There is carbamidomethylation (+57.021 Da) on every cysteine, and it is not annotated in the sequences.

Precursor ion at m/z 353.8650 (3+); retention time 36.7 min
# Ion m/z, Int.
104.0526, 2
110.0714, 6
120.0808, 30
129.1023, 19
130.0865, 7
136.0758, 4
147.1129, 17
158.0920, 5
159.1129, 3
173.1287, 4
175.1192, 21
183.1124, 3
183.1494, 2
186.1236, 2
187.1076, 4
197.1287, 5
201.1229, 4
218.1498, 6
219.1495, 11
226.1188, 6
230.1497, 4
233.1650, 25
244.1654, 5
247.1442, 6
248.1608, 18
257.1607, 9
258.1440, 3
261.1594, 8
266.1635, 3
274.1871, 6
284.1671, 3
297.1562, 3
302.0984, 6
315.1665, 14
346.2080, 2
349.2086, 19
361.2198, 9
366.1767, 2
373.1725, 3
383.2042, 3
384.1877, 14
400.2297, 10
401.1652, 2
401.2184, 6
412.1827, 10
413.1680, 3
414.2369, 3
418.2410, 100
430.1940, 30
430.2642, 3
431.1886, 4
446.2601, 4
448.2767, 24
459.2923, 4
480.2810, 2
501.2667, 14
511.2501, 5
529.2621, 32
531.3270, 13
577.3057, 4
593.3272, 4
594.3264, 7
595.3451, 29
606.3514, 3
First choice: KGEDVLGSVR (0.99)
Chemical formula: C44H78N14O16 | Theoretical neutral mass: 1058.5720 Da | Mass error: +1.1 ppm | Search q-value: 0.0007 | Neutral mass: 1058.573 Da | Residues the ladder does not order: K1-G2
Annotation: 175.12 (y1+); 274.19 (y2+); 361.22 (y3+); 418.24 (y4+); 531.33 (y5+); 266.16 (y5++); 186.12 (b2+); 315.17 (b3+); 430.19 (b4+); 529.26 (b5+); 158.09 (y1-NH3+); 257.16 (y2-NH3+); 400.23 (y4-H2O+); 401.22 (y4-NH3+); 297.16 (b3-H2O+); 412.18 (b4-H2O+); 413.17 (b4-NH3+); 511.25 (b5-H2O+); 501.27 (a5+); 159.11 (internal SV-CO); 187.11 (internal SV); 258.14 (internal LGS); 302.10 (internal GED); 401.17 (internal GEDV)

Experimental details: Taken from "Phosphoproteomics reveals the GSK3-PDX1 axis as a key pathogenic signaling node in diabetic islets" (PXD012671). Organisms in this study: Homo sapiens and Mus musculus. Experimental condition: material: pancreatic islets. The digest was prepared with trypsin. Precursors were fragmented using HCD; instrument: Q Exactive.